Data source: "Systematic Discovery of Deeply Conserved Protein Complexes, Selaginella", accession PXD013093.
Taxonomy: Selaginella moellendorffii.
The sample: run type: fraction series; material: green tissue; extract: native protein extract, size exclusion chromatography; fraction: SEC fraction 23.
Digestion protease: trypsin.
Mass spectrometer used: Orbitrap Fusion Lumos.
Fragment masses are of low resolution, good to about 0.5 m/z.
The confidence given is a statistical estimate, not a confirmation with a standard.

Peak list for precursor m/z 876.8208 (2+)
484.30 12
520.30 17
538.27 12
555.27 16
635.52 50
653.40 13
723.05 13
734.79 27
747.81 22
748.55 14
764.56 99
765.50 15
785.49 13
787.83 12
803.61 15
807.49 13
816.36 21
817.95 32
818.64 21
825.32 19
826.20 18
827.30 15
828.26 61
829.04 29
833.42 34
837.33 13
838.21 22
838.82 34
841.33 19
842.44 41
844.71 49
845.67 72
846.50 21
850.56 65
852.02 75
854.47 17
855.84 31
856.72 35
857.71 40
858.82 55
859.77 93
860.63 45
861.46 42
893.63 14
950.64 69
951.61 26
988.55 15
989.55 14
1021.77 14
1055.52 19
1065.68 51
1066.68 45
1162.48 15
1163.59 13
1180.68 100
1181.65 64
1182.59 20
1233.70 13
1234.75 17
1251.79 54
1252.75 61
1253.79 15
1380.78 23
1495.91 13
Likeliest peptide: EENEADDGEEDSEER 99%
Mods: none; Molecular formula: C65H97N19O38; Share of listed intensity explained: 29%; Species: Selaginella moellendorffii
Labelled peaks: 635.52 [y5], 764.56 [y6], 893.63 [y7], 950.64 [y8], 1065.68 [y9], 1180.68 [y10], 1251.79 [y11], 1380.78 [y12], 785.49 [b7-H2O], 803.61 [b7 or y14-H2O++], 1233.70 [b11 or y11-H2O], 765.50 [y6 isotope], 951.61 [y8 isotope], 1181.65 [y10 isotope]